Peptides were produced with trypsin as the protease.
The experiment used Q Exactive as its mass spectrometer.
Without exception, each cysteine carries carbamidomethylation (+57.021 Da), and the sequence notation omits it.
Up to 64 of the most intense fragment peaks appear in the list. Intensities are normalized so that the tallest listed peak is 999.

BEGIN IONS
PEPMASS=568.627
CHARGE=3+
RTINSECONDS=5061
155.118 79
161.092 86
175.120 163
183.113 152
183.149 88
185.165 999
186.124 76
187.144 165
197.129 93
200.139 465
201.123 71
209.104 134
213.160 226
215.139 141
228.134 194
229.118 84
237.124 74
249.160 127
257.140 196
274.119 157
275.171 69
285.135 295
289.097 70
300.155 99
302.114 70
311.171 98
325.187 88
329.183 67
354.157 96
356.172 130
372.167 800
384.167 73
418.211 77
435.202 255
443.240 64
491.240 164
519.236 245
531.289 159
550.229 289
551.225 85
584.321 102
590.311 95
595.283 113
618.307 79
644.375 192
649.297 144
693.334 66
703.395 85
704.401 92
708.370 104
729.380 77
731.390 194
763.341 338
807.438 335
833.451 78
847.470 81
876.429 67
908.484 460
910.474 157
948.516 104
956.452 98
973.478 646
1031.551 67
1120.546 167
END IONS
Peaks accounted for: y4 at 550.23, y5 +V at 649.30, y6 +N at 763.34, y7 +I at 876.43, y8 +P at 973.48, y9 +F at 1120.55, b2 +LV at 213.16, b5 +YAH at 584.32, b6 +F at 731.39, y8-17 at 956.45, a2 at 185.17, a6 at 703.40, int(PIN) at 325.19, int(AHF) at 356.17, int(YAH) at 372.17, int(YAHF) at 519.24
Possible identities:
* LVYAHFPINVNCEK, 99%
Modifications: only the fixed ones; Molecular formula: C78H118N20O21S; Calculated monoisotopic mass: 1702.8501 Da; Explained intensity: 42%; Bond coverage: 7 of 13; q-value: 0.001; Residues the ladder does not order: L1-V2, Y3-H5, N11-K14